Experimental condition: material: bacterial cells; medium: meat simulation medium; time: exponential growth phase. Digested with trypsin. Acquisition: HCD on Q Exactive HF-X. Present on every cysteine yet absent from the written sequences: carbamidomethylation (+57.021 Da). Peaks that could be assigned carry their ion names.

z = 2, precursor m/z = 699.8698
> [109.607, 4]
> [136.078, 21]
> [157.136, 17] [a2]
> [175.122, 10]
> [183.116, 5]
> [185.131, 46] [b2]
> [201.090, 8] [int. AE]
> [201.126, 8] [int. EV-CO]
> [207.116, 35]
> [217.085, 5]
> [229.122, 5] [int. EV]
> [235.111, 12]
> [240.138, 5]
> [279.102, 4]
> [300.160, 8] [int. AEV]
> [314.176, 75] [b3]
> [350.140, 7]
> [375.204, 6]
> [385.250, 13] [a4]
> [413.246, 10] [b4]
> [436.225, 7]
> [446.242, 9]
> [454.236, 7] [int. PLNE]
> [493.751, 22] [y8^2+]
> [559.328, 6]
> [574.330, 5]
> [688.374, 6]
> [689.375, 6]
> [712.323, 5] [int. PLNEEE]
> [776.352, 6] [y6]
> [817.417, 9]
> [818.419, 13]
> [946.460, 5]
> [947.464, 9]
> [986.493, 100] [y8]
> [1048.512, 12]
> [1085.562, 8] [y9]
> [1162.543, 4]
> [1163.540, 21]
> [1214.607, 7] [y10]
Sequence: IAEVPLNEEEQK
Match confidence: high, 90%
Modifications: none
Calculated mass: 1397.7038 Da
Mass error: +15.2 ppm
Share of listed intensity explained: 61%
Bond coverage: 4 of 11
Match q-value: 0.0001
From protein: L-lactate dehydrogenase (ldh, A0A2X0QQL6)
Residues: 286-297
Residues whose order the peaks leave open: I1-A2, P5-L6, N7-K12
Probably mixed in: AYDTEEELAAER, charge 2, m/z 698.83; its peaks: 175.12 -> y1, 235.11 -> b2, 350.14 -> b3, 375.20 -> y3, 446.24 -> y4, 559.33 -> y5, 688.37 -> y6, 817.42 -> y7, 946.46 -> y8, 1162.54 -> y10